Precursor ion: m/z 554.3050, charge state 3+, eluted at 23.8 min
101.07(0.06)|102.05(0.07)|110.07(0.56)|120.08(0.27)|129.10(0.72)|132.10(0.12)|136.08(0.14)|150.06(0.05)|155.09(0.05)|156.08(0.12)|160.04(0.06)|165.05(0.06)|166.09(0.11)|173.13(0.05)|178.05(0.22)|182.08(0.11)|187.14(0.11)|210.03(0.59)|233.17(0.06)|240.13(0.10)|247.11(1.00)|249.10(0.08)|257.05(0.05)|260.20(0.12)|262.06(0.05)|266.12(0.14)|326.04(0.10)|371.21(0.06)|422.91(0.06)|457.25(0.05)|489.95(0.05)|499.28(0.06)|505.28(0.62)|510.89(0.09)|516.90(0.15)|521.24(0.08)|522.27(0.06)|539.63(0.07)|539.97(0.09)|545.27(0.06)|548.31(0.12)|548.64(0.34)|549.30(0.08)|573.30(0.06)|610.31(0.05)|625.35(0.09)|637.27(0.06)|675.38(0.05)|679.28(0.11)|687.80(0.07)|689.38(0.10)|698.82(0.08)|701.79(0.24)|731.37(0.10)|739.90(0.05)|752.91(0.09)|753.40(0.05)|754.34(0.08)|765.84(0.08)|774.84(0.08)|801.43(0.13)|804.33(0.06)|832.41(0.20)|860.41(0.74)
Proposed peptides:
1) RSNVQRQQIRQTF: tentative, 45%
2) anything else: tentative, 55%
Fragment matches: 101.07 is immonium Q; 120.08 is immonium F; 166.09 is y1; 371.21 is b6++; 457.25 is b4; 499.28 is b8++; 548.31 is precursor-H2O+++; 548.64 is precursor-NH3+++; 625.35 is b10-NH3++; 689.38 is b11-NH3++; 739.90 is b12-NH3++; 752.91 is y12++

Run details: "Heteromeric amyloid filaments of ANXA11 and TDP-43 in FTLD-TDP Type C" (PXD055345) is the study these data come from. The sample originates from Homo sapiens. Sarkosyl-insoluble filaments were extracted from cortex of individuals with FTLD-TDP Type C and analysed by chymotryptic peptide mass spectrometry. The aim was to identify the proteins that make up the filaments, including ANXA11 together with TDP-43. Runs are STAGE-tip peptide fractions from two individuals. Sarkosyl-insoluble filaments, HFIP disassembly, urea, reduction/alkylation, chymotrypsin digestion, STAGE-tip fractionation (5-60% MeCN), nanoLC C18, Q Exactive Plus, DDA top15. Conditions of this sample: material: prefrontal cortex, sarkosyl-insoluble filament extract; clinical group: FTLD-TDP type C; extract: sarkosyl-insoluble, chymotrypsin digest; fraction: 1. Proteins were subjected to digestion with chymotrypsin. Instrument: Q Exactive Plus; fragmentation: HCD.